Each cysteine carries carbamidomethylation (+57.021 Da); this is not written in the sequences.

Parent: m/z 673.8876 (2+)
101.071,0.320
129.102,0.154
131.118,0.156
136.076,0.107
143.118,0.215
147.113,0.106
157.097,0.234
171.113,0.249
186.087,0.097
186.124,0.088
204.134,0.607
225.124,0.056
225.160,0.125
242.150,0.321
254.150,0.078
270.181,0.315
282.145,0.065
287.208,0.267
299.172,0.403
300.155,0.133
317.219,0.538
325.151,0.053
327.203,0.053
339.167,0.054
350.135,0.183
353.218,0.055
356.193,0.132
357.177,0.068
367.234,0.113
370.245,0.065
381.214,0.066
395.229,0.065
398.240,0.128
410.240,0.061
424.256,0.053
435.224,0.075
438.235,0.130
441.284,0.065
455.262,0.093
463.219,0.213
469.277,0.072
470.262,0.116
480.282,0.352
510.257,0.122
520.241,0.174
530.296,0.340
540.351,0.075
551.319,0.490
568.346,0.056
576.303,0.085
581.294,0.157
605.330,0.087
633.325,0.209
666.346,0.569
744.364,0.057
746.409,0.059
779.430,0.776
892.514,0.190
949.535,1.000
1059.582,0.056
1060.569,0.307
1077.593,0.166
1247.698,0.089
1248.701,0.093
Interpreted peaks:
101.071 → imm Q
129.102 → a2
136.076 → imm Y
143.118 → int GL-28
147.113 → y1
157.097 → b2
171.113 → int GL
186.087 → int QG
186.124 → y2-18
204.134 → y2
242.150 → int LQ
270.181 → b3
299.172 → int GLQ
300.155 → int IDA
317.219 → y3
350.135 → int DAY
356.193 → int GLQG
370.245 → a4
381.214 → b4-17
398.240 → b4
438.235 → b5-17
455.262 → b5
463.219 → int IDAY
480.282 → y4
530.296 → y10-18(2+)
540.351 → a6
551.319 → y5
568.346 → b6
666.346 → y6
779.430 → y7
892.514 → y8
949.535 → y9
1059.582 → y10-18
1060.569 → y10-17
1077.593 → y10
1247.698 → y12
1248.701 → y12 13C
Potential peptides:
1. VGLQGIIDAYLGK (99%)
Precursor mass error: +0.1 ppm
Explained intensity: 78%
Bond coverage: 12 of 12
Residues whose order the peaks leave open: none

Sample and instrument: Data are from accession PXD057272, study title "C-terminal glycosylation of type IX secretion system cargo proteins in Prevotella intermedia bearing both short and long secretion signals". organism=Prevotella intermedia ATCC 25611 = DSM 20706. Experimental condition: strain: ATCC 25611; medium: brain-heart infusion and tryptic soy broth with hemin, vitamin K and cysteine; time: 24 h growth. Proteolytic enzyme: trypsin. Measured on Orbitrap Fusion Lumos.